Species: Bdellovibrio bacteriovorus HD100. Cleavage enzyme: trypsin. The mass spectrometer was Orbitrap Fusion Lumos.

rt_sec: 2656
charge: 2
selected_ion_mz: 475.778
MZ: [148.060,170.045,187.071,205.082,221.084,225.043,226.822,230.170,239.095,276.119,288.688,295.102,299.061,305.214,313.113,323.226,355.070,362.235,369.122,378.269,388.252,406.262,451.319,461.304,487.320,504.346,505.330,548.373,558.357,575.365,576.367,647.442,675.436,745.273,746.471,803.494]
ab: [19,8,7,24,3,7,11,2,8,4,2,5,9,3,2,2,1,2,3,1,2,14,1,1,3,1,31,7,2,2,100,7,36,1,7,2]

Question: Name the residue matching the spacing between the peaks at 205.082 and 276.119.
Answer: Subtraction gives 71.037, which matches the residue mass of alanine (A) (71.037).

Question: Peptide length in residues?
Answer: Residue count: 7.

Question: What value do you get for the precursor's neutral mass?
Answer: The calculation (m/z − 1.00728) × 2 returns 949.541 Da.

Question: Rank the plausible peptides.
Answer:
* [+304.2071]-TVAVAGE (very high)

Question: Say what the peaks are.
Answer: 148.060 (y1) | 187.071 (y2-H2O) | 205.082 (y2) | 276.119 (y3) | 305.214 (tag ion) | 378.269 (a1) | 406.262 (b1) | 487.320 (b2-H2O) | 505.330 (b2) | 548.373 (a3) | 558.357 (b3-H2O) | 576.367 (b3) | 647.442 (a4) | 675.436 (b4) | 746.471 (b5) | 803.494 (b6)

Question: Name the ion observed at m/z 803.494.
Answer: m/z 803.494 is b6: the first 6 residues (TVAVAG), charge 1+.

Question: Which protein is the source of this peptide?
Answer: Succinate-semialdehyde dehydrogenase (NADP+) (gabD, Q6MLS9), residues 443 to 449.

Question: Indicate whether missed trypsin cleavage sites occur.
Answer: No.

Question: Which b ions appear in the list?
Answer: b1, b2, b3, b4, b5 and b6.